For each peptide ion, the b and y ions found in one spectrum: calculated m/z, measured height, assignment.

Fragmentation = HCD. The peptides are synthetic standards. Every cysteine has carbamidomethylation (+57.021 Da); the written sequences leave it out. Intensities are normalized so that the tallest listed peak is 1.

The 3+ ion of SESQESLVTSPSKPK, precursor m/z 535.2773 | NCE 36
147.1128 | 0.088 <y1>
217.0819 | 0.686 <b2>
244.1656 | 0.464 <y2>
278.6763 | 0.242 <y5^2+>
304.1139 | 0.044 <b3>
322.1923 | 0.090 <y6^2+>
372.2605 | 0.121 <y3>
422.2504 | 0.020 <y8^2+>
432.1725 | 0.133 <b4>
459.2926 | 0.127 <y4>
522.3084 | 0.033 <y10^2+>
556.3453 | 0.919 <y5>
561.2151 | 0.082 <b5>
586.8297 | 0.039 <y11^2+>
643.3774 | 0.454 <y6>
648.2471 | 0.060 <b6>
694.3750 | 0.065 <y13^2+>
744.4250 | 1.000 <y7>
761.3312 | 0.062 <b7>
843.4935 | 0.401 <y8>
956.5775 | 0.125 <y9>
1043.6095 | 0.225 <y10>
1172.6521 | 0.178 <y11>

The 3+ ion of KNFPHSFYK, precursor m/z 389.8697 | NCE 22
147.1128 | 0.264 <y1>
243.1452 | 0.010 <b2>
272.6419 | 0.030 <y4^2+>
310.1761 | 0.220 <y2>
312.6663 | 0.367 <b5^2+>
341.1714 | 0.168 <y5^2+>
356.1823 | 0.150 <b6^2+>
389.6978 | 0.545 <y6^2+>
429.7165 | 0.213 <b7^2+>
457.2445 | 0.162 <y3>
463.2320 | 0.351 <y7^2+>
487.2664 | 0.138 <b4>
511.2481 | 0.287 <b8^2+>
520.2534 | 0.945 <y8^2+>
544.2766 | 1.000 <y4>
624.3253 | 0.025 <b5>
681.3355 | 0.152 <y5>
711.3573 | 0.020 <b6>
778.3882 | 0.636 <y6>
858.4257 | 0.040 <b7>

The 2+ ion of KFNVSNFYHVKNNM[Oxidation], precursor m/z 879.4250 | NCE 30
166.0532 | 0.429 <y1>
276.1707 | 0.170 <b2>
280.0962 | 0.327 <y2>
390.2136 | 0.215 <b3>
394.1391 | 0.351 <y3>
489.2820 | 0.326 <b4>
522.2341 | 1.000 <y4>
569.2775 | 0.238 <b9^2+>
576.3140 | 0.072 <b5>
618.8116 | 0.109 <b10^2+>
621.3025 | 0.386 <y5>
635.2877 | 0.083 <y10^2+>
682.8591 | 0.231 <b11^2+>
690.3569 | 0.093 <b6>
739.8806 | 0.184 <b12^2+>
741.8433 | 0.148 <y12^2+>
758.3614 | 0.464 <y6>
796.9020 | 0.422 <b13^2+>
815.3776 | 0.302 <y13^2+>
837.4254 | 0.126 <b7>
921.4247 | 0.230 <y7>
1000.4887 | 0.276 <b8>
1068.4932 | 0.147 <y8>
1137.5476 | 0.328 <b9>
1182.5360 | 0.185 <y9>
1236.6160 | 0.483 <b10>
1269.5681 | 0.298 <y10>
1364.7109 | 0.131 <b11>
1368.6365 | 0.065 <y11>

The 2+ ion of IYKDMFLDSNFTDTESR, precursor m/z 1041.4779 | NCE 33
175.1190 | 0.122 <y1>
262.1510 | 0.343 <y2>
277.1547 | 0.111 <b2>
391.1936 | 0.137 <y3>
492.2412 | 0.742 <y4>
520.2766 | 0.464 <b4>
607.2682 | 0.061 <y5>
651.3171 | 0.154 <b5>
708.3159 | 0.247 <y6>
798.3855 | 0.226 <b6>
855.3843 | 0.268 <y7>
903.4042 | 0.723 <y15^2+>
911.4695 | 0.140 <b7>
969.4272 | 0.185 <y8>
984.9359 | 0.197 <y16^2+>
1026.4965 | 0.051 <b8>
1056.4592 | 1.000 <y9>
1171.4862 | 0.911 <y10>
1284.5702 | 0.771 <y11>
1431.6387 | 0.503 <y12>
1562.6792 | 0.233 <y13>
1677.7061 | 0.143 <y14>

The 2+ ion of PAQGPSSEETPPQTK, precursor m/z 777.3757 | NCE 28
147.1128 | 0.140 <y1>
169.0972 | 0.245 <b2>
248.1605 | 0.197 <y2>
297.1557 | 0.594 <b3>
354.1772 | 0.371 <b4>
473.2718 | 0.187 <y4>
570.3246 | 1.000 <y5>
671.3723 | 0.221 <y6>
693.3308 | 0.330 <y13^2+>
984.4269 | 0.318 <b10>
1016.4895 | 0.152 <y9>
1200.5742 | 0.381 <y11>
1257.5957 | 0.463 <y12>

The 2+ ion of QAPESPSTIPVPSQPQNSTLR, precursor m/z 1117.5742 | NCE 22
175.1190 | 0.023 <y1>
200.1030 | 0.011 <b2>
426.1983 | 0.011 <b4>
513.2303 | 0.049 <b5>
815.4370 | 0.137 <y7>
861.4626 | 0.100 <y16^2+>
904.9787 | 0.050 <y17^2+>
911.4469 | 0.426 <b9>
943.4955 | 0.018 <y8>
1018.0264 | 0.771 <y19^2+>
1107.5681 | 0.206 <b11>
1127.5803 | 0.558 <y10>
1323.7015 | 1.000 <y12>
1419.7114 | 0.071 <b14>
1436.7856 | 0.061 <y13>
1721.9181 | 0.087 <y16>
1808.9501 | 0.017 <y17>

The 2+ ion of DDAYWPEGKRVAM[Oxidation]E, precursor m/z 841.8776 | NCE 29
148.0604 | 0.011 <y1>
231.0612 | 0.122 <b2>
295.0958 | 0.026 <y2>
302.0983 | 0.878 <b3>
366.1329 | 0.015 <y3>
403.7131 | 0.005 <y7^2+>
465.1616 | 0.415 <b4>
468.2344 | 0.009 <y8^2+>
516.7607 | 0.299 <y9^2+>
609.8004 | 0.280 <y10^2+>
621.3025 | 0.041 <y5>
651.2409 | 0.155 <b5>
691.3321 | 0.055 <y11^2+>
726.8506 | 0.121 <y12^2+>
748.2937 | 0.011 <b6>
749.3975 | 0.013 <y6>
768.3510 | 0.017 <b13^2+>
784.3641 | 0.051 <y13^2+>
806.4189 | 0.100 <y7>
935.4615 | 0.056 <y8>
1032.5143 | 1.000 <y9>
1218.5936 | 0.132 <y10>
1381.6569 | 0.009 <y11>

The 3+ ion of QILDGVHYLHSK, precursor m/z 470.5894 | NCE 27
147.1128 | 0.062 <y1>
234.1448 | 0.158 <y2>
242.1499 | 0.045 <b2>
324.1792 | 0.005 <y5^2+>
355.2340 | 0.003 <b3>
371.2037 | 0.069 <y3>
382.2085 | 0.002 <b7^2+>
392.7086 | 0.288 <y6^2+>
442.2429 | 0.030 <y7^2+>
470.2609 | 0.025 <b4>
470.7536 | 0.600 <y8^2+>
484.2878 | 0.079 <y4>
528.2671 | 0.919 <y9^2+>
584.8091 | 1.000 <y10^2+>
588.8116 | 0.012 <b10^2+>
632.3276 | 0.088 <b11^2+>
641.3511 | 0.064 <y11^2+>
647.3511 | 0.190 <y5>
784.4100 | 0.112 <y6>
883.4785 | 0.004 <y7>
940.4999 | 0.016 <y8>
1039.5571 | 0.002 <b9>
1055.5269 | 0.011 <y9>

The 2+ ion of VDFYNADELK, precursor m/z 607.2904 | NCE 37
147.1128 | 0.378 <y1>
215.1026 | 1.000 <b2>
260.1969 | 0.597 <y2>
362.1711 | 0.157 <b3>
389.2395 | 0.346 <y3>
426.7085 | 0.007 <y7^2+>
504.2664 | 0.457 <y4>
525.2344 | 0.032 <b4>
575.3035 | 0.515 <y5>
689.3464 | 0.980 <y6>
852.4098 | 0.667 <y7>
999.4782 | 0.336 <y8>
1114.5051 | 0.264 <y9>

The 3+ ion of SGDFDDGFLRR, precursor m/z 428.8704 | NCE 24
145.0608 | 0.270 <b2>
175.1190 | 0.040 <y1>
260.0877 | 0.171 <b3>
324.7007 | 0.250 <y5^2+>
382.2141 | 0.167 <y6^2+>
439.7276 | 0.330 <y7^2+>
513.2618 | 0.702 <y8^2+>
570.7753 | 1.000 <y9^2+>
599.2860 | 0.752 <y10^2+>
648.3940 | 0.013 <y5>

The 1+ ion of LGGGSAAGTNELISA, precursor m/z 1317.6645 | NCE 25
514.2620 | 0.154 <b7>
571.2834 | 0.134 <b8>
672.3311 | 0.115 <b9>
786.3741 | 0.229 <b10>
804.4098 | 0.099 <y8>
875.4469 | 0.123 <y9>
915.4166 | 0.539 <b11>
946.4840 | 0.063 <y10>
1028.5007 | 0.909 <b12>
1141.5848 | 1.000 <b13>
1147.5590 | 0.084 <y13>
1228.6168 | 0.237 <b14>

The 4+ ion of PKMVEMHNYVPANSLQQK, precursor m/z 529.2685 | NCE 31
147.1128 | 0.222 <y1>
226.1550 | 0.171 <b2>
275.1714 | 0.096 <y2>
302.1767 | 0.068 <y5^2+>
377.5089 | 0.050 <b9^3+>
403.2299 | 0.155 <y3>
427.2066 | 0.041 <b7^2+>
443.2431 | 0.186 <y8^2+>
484.2281 | 0.341 <b8^2+>
516.3140 | 0.166 <y4>
565.7597 | 0.720 <b9^2+>
603.3461 | 0.265 <y5>
615.2939 | 1.000 <b10^2+>
663.8203 | 0.100 <b11^2+>
699.3389 | 0.313 <b12^2+>
699.8599 | 0.191 <y12^2+>
717.3890 | 0.304 <y6>
788.4261 | 0.092 <y7>
885.4789 | 0.140 <y8>
1229.5806 | 0.101 <b10>

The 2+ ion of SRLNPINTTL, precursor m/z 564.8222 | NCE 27
132.1019 | 0.354 <y1>
233.1496 | 0.624 <y2>
284.6637 | 0.120 <b5^2+>
334.1973 | 0.169 <y3>
341.2057 | 0.151 <b6^2+>
398.2272 | 0.211 <b7^2+>
448.2402 | 0.095 <y4>
448.7511 | 0.324 <b8^2+>
471.2674 | 0.772 <b4>
658.3770 | 0.183 <y6>
681.4042 | 1.000 <b6>
795.4471 | 0.760 <b7>
896.4948 | 0.725 <b8>
997.5425 | 0.216 <b9>

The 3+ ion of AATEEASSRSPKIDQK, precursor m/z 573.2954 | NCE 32
143.0815 | 0.264 <b2>
147.1128 | 0.098 <y1>
244.1292 | 0.079 <b3>
275.1714 | 0.277 <y2>
390.1983 | 0.090 <y3>
503.2824 | 0.034 <y4>
573.3173 | 0.332 <y10^2+>
608.3018 | 0.034 <b12^2+>
608.8359 | 0.260 <y11^2+>
664.8439 | 0.068 <b13^2+>
673.3572 | 0.479 <y12^2+>
722.3574 | 0.304 <b14^2+>
728.4301 | 0.037 <y6>
737.8784 | 0.478 <y13^2+>
788.4023 | 1.000 <y14^2+>
823.9208 | 0.244 <y15^2+>